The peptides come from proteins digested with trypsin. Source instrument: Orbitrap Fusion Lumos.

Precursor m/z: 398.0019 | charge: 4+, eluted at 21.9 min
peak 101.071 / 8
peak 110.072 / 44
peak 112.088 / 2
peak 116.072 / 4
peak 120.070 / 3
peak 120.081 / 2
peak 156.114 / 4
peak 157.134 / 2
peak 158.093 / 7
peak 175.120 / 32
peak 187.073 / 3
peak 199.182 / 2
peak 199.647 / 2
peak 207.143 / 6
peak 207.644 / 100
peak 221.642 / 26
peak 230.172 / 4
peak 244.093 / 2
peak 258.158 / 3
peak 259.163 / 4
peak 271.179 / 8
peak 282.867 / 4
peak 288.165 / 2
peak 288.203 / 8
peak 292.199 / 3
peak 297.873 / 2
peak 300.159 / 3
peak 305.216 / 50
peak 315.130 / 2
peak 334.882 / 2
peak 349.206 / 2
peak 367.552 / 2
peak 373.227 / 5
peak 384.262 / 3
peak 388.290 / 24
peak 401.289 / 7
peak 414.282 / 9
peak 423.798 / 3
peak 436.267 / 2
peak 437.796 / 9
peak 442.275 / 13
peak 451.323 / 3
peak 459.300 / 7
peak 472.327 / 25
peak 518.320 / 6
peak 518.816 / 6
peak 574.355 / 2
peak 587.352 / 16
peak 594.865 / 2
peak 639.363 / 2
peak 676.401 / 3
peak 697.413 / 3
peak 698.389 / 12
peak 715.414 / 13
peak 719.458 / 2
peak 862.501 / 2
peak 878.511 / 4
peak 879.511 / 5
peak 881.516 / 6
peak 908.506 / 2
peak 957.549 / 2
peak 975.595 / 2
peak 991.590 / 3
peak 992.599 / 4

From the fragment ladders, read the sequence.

Precursor at m/z 398.0019 and 4+, hence neutral mass 1587.978 Da.

In the y series, reading runs from the C-terminus and begins at water plus a proton (19.018):
y1 175.120: +156.102 = R
y2 288.203: +113.083 = L/I
y3 401.289: +113.086 = L/I
y4 472.327: +71.038 = A
y5 587.352: +115.025 = D
y6 715.414: +128.062 = Q
Intact peptide (MH+) less the final y ion: 873.57 = a gap that fits H + K(+304.21), after taking off the terminal +304.21 (order open)

What the steps support is (873.57 Da)QDALLR; they leave the rest open. Leu and Ile weigh the same, so both are written L.

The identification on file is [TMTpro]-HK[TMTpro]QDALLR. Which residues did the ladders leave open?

873.57 = [TMTpro]-HK[TMTpro] (calculated 873.568)
Calculated mass 1587.971 Da; observed 1587.978 Da.

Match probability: 99%
What each peak is: 101.07 is Imm-Q, 110.07 is Imm-H, 112.09 is Imm-R-NH3, 158.09 is y_1-NH3, 175.12 is y_1, 187.07 is internal-DA, 221.64 is b_1++, 244.09 is internal-QD, 271.18 is y_2-NH3, 288.20 is y_2, 292.20 is b_2+++, 300.16 is internal-DAL, 305.22 is intact tag, 315.13 is internal-QDA, 334.88 is b_3+++, 349.21 is y_6-H2O++, 373.23 is b_4+++, 384.26 is y_3-NH3, 401.29 is y_3, 414.28 is a_1, 437.80 is b_2++, 442.28 is b_1, 472.33 is y_4, 574.36 is y_7++, 587.35 is y_5, 676.40 is internal-K[TMTpro]QD, 698.39 is y_6-NH3, 715.41 is y_6